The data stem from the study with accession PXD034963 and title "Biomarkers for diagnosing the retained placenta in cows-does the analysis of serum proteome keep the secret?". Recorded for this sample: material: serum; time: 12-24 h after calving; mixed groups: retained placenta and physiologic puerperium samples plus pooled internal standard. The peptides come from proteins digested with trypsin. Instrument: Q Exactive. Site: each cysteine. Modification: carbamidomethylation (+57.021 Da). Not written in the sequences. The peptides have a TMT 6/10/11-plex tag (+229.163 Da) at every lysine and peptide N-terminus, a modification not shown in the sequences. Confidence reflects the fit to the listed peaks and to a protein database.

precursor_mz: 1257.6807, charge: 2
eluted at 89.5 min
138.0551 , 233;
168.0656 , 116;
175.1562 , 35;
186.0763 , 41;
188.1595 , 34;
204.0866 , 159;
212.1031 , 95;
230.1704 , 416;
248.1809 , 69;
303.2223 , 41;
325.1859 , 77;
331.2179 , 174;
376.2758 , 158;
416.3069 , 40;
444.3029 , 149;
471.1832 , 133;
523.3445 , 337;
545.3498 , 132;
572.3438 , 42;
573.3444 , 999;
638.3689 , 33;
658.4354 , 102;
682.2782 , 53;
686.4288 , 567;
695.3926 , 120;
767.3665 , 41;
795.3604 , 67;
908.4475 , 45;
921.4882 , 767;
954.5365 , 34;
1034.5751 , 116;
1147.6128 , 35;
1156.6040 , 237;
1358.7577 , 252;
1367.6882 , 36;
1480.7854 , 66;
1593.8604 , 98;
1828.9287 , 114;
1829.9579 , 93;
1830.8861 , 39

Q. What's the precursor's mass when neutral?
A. Result 2513.347 Da; calc: (m/z − 1.00728) × 2.

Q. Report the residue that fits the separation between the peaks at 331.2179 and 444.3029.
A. They sit 113.0850 apart, and that matches leucine or isoleucine (L/I) (residue mass 113.0841).

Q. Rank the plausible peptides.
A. TLEIPGNSDPNIIPEGDFK, 0.99

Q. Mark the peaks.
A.
mz,ion
376.2758,y1 +K
523.3445,y2 +F
638.3689,y3 +D
695.3926,y4 +G
921.4882,y6 +PE
1034.5751,y7 +I
1358.7577,y10 +PNI
1828.9287,y15
331.2179,b1 +T
444.3029,b2 +L
573.3444,b3 +E
686.4288,b4 +I
1156.6040,b9
1480.7854,b12 +PNI
1593.8604,b13 +I
303.2223,a1
416.3069,a2
545.3498,a3
658.4354,a4
212.1031,internal-PN
325.1859,internal-PNI
471.1832,internal-PGNSD
230.1704,whole tag

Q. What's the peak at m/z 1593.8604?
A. m/z 1593.8604 is assigned as b13, that is, the first 13 residues (TLEIPGNSDPNII), charge 1+.

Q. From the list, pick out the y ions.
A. y1, y2, y3, y4, y6, y7, y10 and y15.

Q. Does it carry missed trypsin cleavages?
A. None were missed.